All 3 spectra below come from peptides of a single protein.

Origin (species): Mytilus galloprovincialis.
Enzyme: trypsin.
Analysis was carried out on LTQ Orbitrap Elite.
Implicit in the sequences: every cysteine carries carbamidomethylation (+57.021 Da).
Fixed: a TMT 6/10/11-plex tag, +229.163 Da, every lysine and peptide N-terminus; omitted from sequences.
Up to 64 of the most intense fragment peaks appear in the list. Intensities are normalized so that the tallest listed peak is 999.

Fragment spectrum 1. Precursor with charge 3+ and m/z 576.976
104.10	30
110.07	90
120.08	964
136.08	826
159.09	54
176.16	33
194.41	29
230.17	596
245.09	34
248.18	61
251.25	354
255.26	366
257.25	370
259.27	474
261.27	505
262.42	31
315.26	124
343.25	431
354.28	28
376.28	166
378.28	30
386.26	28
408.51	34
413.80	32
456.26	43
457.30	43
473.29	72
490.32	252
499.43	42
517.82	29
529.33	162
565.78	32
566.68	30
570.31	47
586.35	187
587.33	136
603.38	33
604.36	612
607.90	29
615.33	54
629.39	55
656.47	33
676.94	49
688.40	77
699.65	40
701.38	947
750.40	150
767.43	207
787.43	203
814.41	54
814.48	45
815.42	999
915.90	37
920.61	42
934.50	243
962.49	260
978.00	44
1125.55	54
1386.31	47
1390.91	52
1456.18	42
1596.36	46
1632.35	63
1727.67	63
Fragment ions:
376.28: y1
490.32: y2
604.36: y3
767.43: y4
343.25: b1
529.33: b2
586.35: b3
701.38: b4
815.42: b5
962.49: b6
1125.55: b7
473.29: y2-NH3
587.33: y3-NH3
750.40: y4-NH3
315.26: a1
787.43: a5
934.50: a6
120.08: immonium F
136.08: immonium Y
159.09: immonium W
230.17: tag ion
Possible peptides:
  LWGDNFYNNK, 0.99

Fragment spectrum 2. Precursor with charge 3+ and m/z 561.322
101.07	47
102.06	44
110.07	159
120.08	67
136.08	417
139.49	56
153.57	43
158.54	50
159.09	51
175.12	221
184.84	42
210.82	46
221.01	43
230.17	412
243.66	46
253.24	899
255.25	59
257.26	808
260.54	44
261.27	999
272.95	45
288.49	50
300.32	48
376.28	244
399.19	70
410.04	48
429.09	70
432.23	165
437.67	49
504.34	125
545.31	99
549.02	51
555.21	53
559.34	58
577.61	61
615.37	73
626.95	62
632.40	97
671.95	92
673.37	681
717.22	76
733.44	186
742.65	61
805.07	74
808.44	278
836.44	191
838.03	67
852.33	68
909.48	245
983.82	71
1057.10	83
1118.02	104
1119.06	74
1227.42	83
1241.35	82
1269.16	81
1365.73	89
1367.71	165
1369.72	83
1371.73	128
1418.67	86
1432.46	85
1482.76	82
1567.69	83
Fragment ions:
376.28: y1
504.34: y2
632.40: y3
733.44: y4
432.23: b2
545.31: b3
673.37: b4
836.44: b5
615.37: y3-NH3
808.44: a5
101.07: immonium Q
136.08: immonium Y
230.17: tag ion
Possible peptides:
  SDLQYITQQK, 0.99

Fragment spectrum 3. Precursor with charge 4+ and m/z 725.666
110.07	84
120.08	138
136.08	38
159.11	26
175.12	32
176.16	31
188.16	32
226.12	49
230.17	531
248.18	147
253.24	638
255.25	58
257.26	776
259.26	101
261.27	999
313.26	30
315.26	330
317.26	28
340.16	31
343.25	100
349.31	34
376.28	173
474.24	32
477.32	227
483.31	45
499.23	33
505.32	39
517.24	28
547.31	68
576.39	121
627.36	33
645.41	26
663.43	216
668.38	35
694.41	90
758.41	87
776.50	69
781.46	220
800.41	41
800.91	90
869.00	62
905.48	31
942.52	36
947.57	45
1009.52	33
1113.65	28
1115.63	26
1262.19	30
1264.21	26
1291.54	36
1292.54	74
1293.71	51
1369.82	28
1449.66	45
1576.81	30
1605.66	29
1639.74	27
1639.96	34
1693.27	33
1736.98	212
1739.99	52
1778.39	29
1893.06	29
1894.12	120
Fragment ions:
376.28: y1
505.32: y2
668.38: y3
781.46: y4
1894.12: y10
947.57: y10++
343.25: b1
547.31: b3
758.41: b5
905.48: b6
483.31: b3-CH4SO
694.41: b5-CH4SO
942.52: b7-CH4SO
315.26: a1
120.08: immonium F
136.08: immonium Y
230.17: tag ion
Possible peptides:
  IM(+15.99)GPNFTPGKKEDLYEK, 0.99

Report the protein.
Elongation factor 2 (MGAL_10B026869, A0A8B6EYD8).

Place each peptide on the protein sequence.
SDLQYITQQK (84-93), LWGDNFYNNK (249-258), IMGPNFTPGKKEDLYEK (413-429).

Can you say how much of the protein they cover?
The protein has 842 residues and they cover 37 of them (4%).